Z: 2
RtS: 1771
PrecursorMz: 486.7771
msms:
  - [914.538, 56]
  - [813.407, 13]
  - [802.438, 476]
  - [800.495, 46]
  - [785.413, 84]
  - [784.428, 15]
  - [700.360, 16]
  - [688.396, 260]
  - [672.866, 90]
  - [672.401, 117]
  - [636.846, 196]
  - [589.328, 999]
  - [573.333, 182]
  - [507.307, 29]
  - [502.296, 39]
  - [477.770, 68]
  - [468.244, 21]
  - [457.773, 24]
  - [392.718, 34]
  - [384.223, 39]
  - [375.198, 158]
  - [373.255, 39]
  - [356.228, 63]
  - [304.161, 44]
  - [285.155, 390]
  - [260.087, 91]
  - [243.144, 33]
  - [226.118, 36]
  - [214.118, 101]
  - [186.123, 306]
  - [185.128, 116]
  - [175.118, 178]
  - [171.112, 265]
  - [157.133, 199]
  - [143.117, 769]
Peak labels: a2 = 143.117 | b2 = 171.112 | y1 = 175.118 | internal NV-CO = 186.123 | internal NV = 214.118 | b3 = 285.155 | y2 = 304.161 | a4 = 356.228 | y3 = 375.198 | b4 = 384.223 | y7-H2O++ = 392.718 | b5-NH3 = 468.244 | precursor-H2O++ = 477.770 | y5 = 589.328 | y6 = 688.396 | y7-H2O = 784.428 | y7-NH3 = 785.413 | y7 = 802.438
Possible peptides:
* GINVTLAER | 99%
Modified residues: none | Monoisotopic mass: 971.5400 Da | Mass error: -0.4 ppm | Intensity explained: 76% | Bonds covered: 6 of 8 | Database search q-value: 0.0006 | Protein: DNA-directed RNA polymerase subunit beta' (rpoC, A0QS66) | Protein's organism: Mycolicibacterium smegmatis | Neutral mass: 971.540 Da | Residues whose order the peaks leave open: G1-I2, T5-L6
Probably co-isolated: LASGDVNKVAEVVR (3+), giving b2 = 185.128 | y3 = 373.255 | y4 = 502.296 | y5 = 573.333 | y6 = 672.401 | y7 = 800.495 | y8 = 914.538

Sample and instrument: The origin of the sample is Mycolicibacterium smegmatis. Proteins were cut into peptides with trypsin. Run on Orbitrap Fusion Lumos, fragmented with HCD.